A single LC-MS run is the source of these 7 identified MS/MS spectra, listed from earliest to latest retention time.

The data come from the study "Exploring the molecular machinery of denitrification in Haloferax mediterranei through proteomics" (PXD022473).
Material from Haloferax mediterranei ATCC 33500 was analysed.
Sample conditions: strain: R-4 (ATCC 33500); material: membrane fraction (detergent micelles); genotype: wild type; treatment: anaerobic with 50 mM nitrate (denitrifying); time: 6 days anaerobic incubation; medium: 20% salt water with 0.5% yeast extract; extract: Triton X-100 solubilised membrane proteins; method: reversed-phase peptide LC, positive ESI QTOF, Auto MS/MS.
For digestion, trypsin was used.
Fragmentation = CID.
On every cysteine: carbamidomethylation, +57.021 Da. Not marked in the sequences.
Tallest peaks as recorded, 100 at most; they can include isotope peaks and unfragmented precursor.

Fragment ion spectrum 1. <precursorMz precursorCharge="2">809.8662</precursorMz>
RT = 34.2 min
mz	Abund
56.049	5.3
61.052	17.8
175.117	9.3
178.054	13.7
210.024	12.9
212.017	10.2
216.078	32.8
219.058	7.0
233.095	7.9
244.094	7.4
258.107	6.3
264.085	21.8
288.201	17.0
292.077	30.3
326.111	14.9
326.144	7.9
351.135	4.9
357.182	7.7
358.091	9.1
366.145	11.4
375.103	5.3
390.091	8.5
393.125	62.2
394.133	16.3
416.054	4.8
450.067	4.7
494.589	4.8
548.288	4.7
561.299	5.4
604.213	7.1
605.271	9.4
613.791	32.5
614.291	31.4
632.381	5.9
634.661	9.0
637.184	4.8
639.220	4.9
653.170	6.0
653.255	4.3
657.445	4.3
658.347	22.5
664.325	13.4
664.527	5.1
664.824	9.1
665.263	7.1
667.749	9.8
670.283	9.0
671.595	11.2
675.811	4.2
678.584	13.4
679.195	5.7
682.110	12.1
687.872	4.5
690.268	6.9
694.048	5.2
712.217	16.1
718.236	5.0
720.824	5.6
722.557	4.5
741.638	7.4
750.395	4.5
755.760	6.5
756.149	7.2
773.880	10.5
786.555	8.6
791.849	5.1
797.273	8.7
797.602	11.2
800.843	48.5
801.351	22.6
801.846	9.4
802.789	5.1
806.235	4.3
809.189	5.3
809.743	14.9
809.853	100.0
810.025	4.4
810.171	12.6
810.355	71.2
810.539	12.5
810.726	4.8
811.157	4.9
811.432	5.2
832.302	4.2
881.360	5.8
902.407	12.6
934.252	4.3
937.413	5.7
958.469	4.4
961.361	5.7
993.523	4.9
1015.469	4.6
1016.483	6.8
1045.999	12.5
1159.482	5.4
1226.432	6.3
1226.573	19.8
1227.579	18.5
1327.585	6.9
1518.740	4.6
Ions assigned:
809.85	parent(2+)
810.36	parent(2+) isotope
393.13	b3
800.84	parent-18(2+)
613.79	y13(2+)
614.29	y13(2+) isotope
292.08	b2
801.35	parent-18(2+) isotope
658.35	y6
264.09	a2
1226.57	y13
1227.58	y13 isotope
288.20	y2
664.33	y14(2+)
605.27	y13-17(2+)
801.85	parent-18(2+) 2nd isotope
175.12	y1
664.82	y14(2+) isotope
326.14	int PNGG
244.09	int GGE
604.21	b5
961.36	b10
720.82	y15-18(2+)
561.30	y5
1015.47	y11
958.47	y10
832.30	b9
Proposed sequence: CMTPNGGGGEPTGDLR
ID confidence: strong
Other possibilities: none in contention
PTMs: only the fixed ones
Monoisotopic mass: 1617.6875 Da
Intensity explained: 50%
Protein: Superoxide dismutase (sodA, I3RA82)

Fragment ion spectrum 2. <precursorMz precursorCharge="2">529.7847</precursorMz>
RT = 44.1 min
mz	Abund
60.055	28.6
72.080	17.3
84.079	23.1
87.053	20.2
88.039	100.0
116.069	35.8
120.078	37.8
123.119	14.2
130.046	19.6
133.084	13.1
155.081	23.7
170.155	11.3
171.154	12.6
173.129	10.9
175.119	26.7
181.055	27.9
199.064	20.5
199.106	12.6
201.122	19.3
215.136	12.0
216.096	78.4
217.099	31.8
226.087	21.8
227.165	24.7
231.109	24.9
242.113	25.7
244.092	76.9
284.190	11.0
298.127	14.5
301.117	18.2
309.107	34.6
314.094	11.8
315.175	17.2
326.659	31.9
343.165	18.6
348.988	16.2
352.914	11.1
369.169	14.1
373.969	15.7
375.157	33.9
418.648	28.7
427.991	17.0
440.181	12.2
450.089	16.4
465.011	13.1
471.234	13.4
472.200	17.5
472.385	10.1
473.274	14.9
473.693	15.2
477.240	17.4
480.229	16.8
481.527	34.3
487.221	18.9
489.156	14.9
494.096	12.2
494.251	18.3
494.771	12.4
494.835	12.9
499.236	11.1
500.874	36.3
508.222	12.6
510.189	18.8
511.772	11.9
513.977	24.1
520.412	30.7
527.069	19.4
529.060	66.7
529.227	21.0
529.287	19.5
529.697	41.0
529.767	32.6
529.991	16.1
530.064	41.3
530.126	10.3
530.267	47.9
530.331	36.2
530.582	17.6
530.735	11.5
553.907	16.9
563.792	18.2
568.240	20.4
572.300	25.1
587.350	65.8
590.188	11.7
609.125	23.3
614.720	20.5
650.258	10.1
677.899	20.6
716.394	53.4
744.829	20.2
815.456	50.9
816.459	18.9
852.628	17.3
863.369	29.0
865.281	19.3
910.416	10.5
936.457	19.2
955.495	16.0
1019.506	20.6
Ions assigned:
88.04	immonium D
216.10	a2
244.09	b2
587.35	y5
716.39	y6
815.46	y7
175.12	y1
816.46	y7 isotope
343.17	b3
472.20	b4
72.08	immonium V
Proposed sequence: NEVEADLIR
ID confidence: strong
Other possibilities: none in contention
PTMs: none
Monoisotopic mass: 1057.5404 Da
Intensity explained: 22%
Protein: A-type ATP synthase subunit C (atpC, I3R1C9)

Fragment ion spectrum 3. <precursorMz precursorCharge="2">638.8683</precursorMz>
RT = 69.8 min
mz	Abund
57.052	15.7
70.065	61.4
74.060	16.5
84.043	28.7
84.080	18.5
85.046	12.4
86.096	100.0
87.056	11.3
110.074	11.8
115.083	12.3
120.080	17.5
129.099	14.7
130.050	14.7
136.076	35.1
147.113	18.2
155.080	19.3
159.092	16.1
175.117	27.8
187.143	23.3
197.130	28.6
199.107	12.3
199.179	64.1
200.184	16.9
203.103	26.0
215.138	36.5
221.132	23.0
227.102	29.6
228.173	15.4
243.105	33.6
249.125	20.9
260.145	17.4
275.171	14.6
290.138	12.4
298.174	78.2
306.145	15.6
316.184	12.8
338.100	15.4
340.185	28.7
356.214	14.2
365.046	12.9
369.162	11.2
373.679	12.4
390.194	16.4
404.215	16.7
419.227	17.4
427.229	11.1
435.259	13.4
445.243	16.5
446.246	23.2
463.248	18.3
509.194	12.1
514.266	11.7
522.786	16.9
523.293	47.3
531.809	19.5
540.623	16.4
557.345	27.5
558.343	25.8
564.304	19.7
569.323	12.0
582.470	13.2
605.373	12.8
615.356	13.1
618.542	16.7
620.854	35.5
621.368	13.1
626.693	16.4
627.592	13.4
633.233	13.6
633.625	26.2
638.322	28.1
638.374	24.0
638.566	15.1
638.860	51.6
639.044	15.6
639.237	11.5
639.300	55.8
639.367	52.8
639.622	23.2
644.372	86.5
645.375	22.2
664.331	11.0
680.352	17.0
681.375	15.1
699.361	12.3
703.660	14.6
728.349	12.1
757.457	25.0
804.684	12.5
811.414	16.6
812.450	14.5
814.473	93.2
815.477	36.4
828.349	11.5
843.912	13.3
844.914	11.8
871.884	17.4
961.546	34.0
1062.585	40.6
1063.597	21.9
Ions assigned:
86.10	immonium L/I
814.47	y8
644.37	y6
298.17	b3-18
70.07	immonium P
638.86	parent(2+)
523.29	y10-17(2+)
1062.59	y10
215.14	b2
815.48	y8 isotope
961.55	y9
197.13	b2-18
175.12	y1
557.35	y5
757.46	y7
187.14	a2
645.38	y6 isotope
1063.60	y10 isotope
531.81	y10(2+)
463.25	b4
120.08	immonium F
419.23	int TFGI
522.79	y10-18(2+)
445.24	b4-18
74.06	immonium T
306.15	int TFG
435.26	a4
615.36	b6-18
316.18	b3
Proposed sequence: ITTFGISPTAIR
ID confidence: very strong
Other possibilities: none in contention
PTMs: none
Monoisotopic mass: 1275.7187 Da
Intensity explained: 43%
Protein: acetate--CoA ligase (acs, I3R539)

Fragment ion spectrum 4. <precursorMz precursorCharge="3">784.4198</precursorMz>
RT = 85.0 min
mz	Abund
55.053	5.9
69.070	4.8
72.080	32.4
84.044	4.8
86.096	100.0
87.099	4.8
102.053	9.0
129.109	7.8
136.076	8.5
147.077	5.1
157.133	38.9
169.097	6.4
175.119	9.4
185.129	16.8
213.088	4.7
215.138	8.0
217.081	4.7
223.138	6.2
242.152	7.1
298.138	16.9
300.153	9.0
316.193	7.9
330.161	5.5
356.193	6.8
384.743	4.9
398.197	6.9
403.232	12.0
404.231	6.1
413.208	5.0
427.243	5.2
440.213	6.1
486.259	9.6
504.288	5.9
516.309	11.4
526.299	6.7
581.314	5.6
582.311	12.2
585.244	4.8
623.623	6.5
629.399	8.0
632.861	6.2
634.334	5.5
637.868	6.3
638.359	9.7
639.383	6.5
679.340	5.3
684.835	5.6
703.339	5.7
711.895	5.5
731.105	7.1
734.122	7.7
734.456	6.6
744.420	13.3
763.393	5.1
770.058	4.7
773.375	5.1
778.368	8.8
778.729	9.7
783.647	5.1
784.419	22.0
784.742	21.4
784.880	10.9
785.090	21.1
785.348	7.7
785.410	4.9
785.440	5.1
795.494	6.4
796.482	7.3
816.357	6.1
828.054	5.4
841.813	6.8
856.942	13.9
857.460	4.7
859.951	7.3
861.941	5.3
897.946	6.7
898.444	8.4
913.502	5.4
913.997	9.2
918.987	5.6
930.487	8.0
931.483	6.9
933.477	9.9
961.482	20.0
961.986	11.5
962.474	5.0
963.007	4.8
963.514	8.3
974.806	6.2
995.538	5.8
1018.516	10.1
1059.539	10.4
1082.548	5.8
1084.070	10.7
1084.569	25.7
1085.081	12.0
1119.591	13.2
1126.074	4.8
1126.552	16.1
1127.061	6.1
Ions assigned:
86.10	immonium L/I
157.13	a2
72.08	immonium V
1084.57	y20(2+) isotope
784.42	parent(3+)
185.13	b2
856.94	y15(2+)
744.42	y6
1119.59	y21(2+)
403.23	y3
1085.08	y20(2+) 2nd isotope
516.31	y4
1084.07	y20(2+)
1059.54	y9
638.36	b13-17(2+)
175.12	y1
914.00	y16(2+) isotope
963.51	y17(2+) isotope
930.49	y8
215.14	int TI
629.40	y5
242.15	b3
931.48	y8 isotope
526.30	b6
639.38	b7
795.49	b8
637.87	b13-18(2+)
404.23	y3 isotope
504.29	b10(2+)
581.31	b12-18(2+)
913.50	y16(2+)
861.94	b17(2+)
87.10	immonium L/I isotope
963.01	y17(2+)
84.04	immonium E-18
213.09	int PD
Proposed sequence: IAGGQVLRPDATIEDADILIDR
ID confidence: very strong
Other possibilities: none in contention
PTMs: none
Monoisotopic mass: 2350.2492 Da
Intensity explained: 50%
Protein: 5-methylthioadenosine/S-adenosylhomocysteine deaminase (ssnA, I3R0Z8)

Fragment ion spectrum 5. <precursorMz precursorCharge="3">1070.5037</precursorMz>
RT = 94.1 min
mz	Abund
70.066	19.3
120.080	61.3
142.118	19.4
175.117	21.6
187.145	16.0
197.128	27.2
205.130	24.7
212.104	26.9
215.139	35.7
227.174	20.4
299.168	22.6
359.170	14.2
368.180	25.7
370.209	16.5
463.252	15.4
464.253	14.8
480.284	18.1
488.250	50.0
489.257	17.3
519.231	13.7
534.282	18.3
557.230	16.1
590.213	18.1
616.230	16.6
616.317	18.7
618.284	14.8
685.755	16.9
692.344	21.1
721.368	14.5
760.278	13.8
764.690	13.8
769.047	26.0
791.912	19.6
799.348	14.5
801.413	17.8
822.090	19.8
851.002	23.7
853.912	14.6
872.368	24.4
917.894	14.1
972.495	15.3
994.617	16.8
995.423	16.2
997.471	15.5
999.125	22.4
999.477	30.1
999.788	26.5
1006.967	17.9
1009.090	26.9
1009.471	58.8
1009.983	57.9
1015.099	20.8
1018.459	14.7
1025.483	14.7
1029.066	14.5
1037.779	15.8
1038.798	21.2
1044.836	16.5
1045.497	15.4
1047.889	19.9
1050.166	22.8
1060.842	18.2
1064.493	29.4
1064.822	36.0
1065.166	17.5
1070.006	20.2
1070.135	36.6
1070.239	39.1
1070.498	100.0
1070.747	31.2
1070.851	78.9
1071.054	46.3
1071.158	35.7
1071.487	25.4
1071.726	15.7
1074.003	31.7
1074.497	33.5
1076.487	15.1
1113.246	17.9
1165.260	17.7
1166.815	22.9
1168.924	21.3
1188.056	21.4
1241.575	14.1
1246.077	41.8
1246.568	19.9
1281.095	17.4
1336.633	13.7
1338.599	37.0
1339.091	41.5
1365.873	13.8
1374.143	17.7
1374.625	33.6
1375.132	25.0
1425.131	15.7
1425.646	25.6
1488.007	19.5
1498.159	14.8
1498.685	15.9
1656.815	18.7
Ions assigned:
1070.50	parent(3+)
120.08	immonium F
1009.47	y18(2+)
488.25	y4
1339.09	y24(2+) isotope
1338.60	y24(2+)
1064.82	parent-18(3+) isotope
215.14	b2
1074.50	y19(2+) isotope
1074.00	y19(2+)
1064.49	parent-18(3+)
197.13	b2-18
999.13	y27(3+)
175.12	y1
1188.06	y21(2+)
70.07	immonium P
534.28	b5
1374.14	y25(2+)
1281.10	y23(2+)
489.26	y4 isotope
995.42	b19(2+)
187.15	a2
1045.50	b10-18
463.25	b4
972.50	y8
1498.16	y27(2+)
Proposed sequence: LTFTADADDIEPNSHTFGGTFLELEPSER
ID confidence: strong
Other possibilities: none in contention
PTMs: none
Monoisotopic mass: 3208.4837 Da
Intensity explained: 33%
Protein: Activator of Hsp90 ATPase homologue 1/2-like C-terminal domain-containing protein (HFX_5202, I3R9X6)

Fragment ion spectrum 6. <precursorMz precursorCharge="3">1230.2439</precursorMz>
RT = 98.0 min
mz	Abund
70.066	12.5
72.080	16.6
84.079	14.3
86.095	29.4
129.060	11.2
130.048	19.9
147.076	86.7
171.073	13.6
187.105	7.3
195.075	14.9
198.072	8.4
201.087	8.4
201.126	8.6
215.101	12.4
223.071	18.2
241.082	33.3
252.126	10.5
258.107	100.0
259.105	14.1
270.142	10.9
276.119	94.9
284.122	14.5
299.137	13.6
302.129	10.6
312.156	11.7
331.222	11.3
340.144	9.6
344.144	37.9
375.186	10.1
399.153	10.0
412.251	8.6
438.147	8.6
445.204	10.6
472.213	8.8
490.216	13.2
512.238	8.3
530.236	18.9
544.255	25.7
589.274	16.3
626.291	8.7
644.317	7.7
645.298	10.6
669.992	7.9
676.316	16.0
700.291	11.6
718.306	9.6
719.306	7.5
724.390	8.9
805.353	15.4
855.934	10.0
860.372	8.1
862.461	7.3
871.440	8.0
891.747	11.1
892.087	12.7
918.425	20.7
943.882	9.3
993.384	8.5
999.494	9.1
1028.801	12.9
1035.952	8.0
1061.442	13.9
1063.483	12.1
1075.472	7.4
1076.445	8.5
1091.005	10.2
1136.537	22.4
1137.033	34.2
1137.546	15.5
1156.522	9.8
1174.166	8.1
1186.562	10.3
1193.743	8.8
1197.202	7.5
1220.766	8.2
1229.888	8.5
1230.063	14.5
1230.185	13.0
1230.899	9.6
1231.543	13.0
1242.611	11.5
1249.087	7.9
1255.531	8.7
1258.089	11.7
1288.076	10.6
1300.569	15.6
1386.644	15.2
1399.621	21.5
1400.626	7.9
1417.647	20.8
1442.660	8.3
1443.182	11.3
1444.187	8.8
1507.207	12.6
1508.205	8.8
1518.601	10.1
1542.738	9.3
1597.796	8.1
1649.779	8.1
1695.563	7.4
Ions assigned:
258.11	y2-18
276.12	y2
147.08	y1
344.14	int VED
1137.03	b22(2+) isotope
86.10	immonium L/I
1136.54	b22(2+)
1399.62	b14-18
1417.65	b14
918.43	y8
130.05	y1-17
72.08	immonium V
589.27	y5
676.32	y6
1300.57	b13-18
805.35	y7
1061.44	b10
490.22	y4
1507.21	b29(2+)
70.07	immonium P
215.10	int DV
1258.09	y24(2+)
700.29	b7-18
445.20	int SNDK
375.19	y3
1156.52	b11-18
718.31	b7
999.49	y9-18
472.21	y4-18
201.13	b2
1442.66	b28(2+)
1649.78	y31-18(2+)
1400.63	b14-18 isotope
1249.09	y24-18(2+)
719.31	b7 isotope
187.11	int SV
Proposed sequence: VTDGMDVVEDIGSVPTDSNDKPVSDVVLESVDVEQ
ID confidence: strong
Other possibilities: none in contention
PTMs: none
Monoisotopic mass: 3687.7197 Da
Intensity explained: 52%
Protein: peptidylprolyl isomerase (ppiB, I3R6V1)

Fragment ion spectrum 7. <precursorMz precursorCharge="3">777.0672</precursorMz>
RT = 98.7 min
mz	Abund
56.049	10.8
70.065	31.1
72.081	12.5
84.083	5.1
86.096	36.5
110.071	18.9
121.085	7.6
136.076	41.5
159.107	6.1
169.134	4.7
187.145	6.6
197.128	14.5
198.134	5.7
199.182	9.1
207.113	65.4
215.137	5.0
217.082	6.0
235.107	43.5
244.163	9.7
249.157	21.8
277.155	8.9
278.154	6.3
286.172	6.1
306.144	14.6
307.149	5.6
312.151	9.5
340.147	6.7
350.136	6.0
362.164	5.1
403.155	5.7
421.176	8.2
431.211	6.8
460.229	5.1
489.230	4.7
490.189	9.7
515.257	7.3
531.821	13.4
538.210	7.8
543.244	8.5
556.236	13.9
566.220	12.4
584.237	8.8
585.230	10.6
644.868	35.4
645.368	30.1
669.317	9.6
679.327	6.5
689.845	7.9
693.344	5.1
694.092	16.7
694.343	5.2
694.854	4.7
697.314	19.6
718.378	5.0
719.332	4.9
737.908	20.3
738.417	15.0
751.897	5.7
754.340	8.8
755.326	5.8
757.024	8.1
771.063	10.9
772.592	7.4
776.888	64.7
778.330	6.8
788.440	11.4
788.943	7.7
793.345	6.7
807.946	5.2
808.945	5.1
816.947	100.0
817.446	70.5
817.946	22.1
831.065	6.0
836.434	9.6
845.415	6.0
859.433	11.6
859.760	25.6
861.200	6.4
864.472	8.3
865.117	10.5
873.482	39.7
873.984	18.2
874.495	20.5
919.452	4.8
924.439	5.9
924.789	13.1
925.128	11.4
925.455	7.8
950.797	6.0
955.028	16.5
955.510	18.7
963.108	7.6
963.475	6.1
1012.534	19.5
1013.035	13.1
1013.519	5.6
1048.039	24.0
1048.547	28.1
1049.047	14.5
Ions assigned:
816.95	y14(2+)
817.45	y14(2+) isotope
207.11	a2
235.11	b2
136.08	immonium Y
873.48	y15(2+)
86.10	immonium L/I
644.87	y11(2+)
70.07	immonium P
645.37	y11(2+) isotope
1048.55	y18(2+) isotope
1048.04	y18(2+)
817.95	y14(2+) 2nd isotope
249.16	int YL-28
737.91	y12(2+)
697.31	b6
1012.53	y17(2+)
873.98	y15(2+) isotope
955.03	y16(2+)
306.14	b3
197.13	int PV
1049.05	y18(2+) 2nd isotope
556.24	a5
531.82	y9(2+)
1013.04	y17(2+) isotope
72.08	immonium V
566.22	b5-18
788.44	y13(2+)
771.06	parent-18(3+)
669.32	a6
277.16	int YL
754.34	b7
584.24	b5
864.47	y15-18(2+)
421.18	b4
788.94	y13(2+) isotope
278.15	a3
350.14	int ADY
403.16	b4-18
307.15	b3 isotope
807.95	y14-18(2+)
169.13	int PV-28
Proposed sequence: SFADYLGTWPELPEPVRPVR
ID confidence: strong
Other possibilities: none in contention
PTMs: none
Monoisotopic mass: 2328.1903 Da
Intensity explained: 63%
Protein: DUF4872 domain-containing protein (HFX_6060, I3RAC7)